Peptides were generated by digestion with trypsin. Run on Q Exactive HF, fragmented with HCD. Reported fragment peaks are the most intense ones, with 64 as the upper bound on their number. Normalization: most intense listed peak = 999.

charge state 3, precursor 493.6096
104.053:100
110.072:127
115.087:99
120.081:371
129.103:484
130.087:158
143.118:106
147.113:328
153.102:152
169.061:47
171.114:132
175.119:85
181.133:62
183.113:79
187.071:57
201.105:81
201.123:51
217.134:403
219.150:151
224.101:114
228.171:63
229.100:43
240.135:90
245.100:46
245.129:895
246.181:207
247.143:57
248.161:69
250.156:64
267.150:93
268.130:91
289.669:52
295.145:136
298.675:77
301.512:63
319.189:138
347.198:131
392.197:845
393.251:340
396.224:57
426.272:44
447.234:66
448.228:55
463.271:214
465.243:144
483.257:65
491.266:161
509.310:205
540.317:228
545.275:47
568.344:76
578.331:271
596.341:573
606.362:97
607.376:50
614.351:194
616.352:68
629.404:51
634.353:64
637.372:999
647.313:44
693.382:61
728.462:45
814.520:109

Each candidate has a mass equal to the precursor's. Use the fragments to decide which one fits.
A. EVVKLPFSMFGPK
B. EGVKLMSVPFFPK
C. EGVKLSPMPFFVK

It is C, EGVKLSPMPFFVK.

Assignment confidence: 99%
Ions assigned: 637.372 = y5; 245.129 = PF internal; 392.197 = PFF internal; 596.341 = b6-H2O; 129.103 = y1-H2O; 217.134 = PF-CO internal; 120.081 = Imm-F; 393.251 = y3; 147.113 = y1; 540.317 = y4; 246.181 = y2; 509.310 = b5-H2O; 614.351 = b6; 491.266 = PFFV internal; 130.087 = y1-NH3; 219.150 = FV-CO internal; 319.189 = y5++; 295.145 = FF internal; 347.198 = b7-H2O++; 104.053 = Imm-M; 267.150 = FF-CO internal; 268.130 = b3-H2O; 201.105 = PM-CO internal; 183.113 = LS-H2O internal; 298.675 = b6-H2O++; 228.171 = y2-H2O; 187.071 = b2; 247.143 = FV internal; 396.224 = b4-H2O; 201.123 = LS internal; 169.061 = b2-H2O; 426.272 = KLSP internal; 229.100 = PM internal